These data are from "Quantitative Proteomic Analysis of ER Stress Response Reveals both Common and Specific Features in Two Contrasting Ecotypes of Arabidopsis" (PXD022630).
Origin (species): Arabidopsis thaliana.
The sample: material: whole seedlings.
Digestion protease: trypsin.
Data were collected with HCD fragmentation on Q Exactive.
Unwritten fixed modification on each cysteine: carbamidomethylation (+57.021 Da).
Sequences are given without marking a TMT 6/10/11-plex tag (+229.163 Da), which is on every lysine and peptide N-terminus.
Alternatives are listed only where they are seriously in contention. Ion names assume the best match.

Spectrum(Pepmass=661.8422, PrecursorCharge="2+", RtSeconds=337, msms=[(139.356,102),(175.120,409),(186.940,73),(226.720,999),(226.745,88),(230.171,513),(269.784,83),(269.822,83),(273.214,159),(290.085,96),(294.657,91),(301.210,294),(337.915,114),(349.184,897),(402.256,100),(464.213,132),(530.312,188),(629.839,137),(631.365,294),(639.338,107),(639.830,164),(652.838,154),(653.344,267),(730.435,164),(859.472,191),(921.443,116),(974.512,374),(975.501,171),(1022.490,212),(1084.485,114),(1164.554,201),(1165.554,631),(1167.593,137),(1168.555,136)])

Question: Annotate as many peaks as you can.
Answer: 175.120 (y1), 349.184 (y3), 464.213 (y4), 921.443 (y8), 1022.490 (y9), 301.210 (b1), 402.256 (b2), 530.312 (b3), 631.365 (b4), 730.435 (b5), 859.472 (b6), 974.512 (b7), 273.214 (a1), 652.838 (prec-H2O²⁺), 653.344 (prec-NH3²⁺), 230.171 (whole tag), 975.501 (b7+i)

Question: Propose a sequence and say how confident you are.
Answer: ATQTVEDSSR
Confidence in the match: highly likely, 90%
Not ruled out: none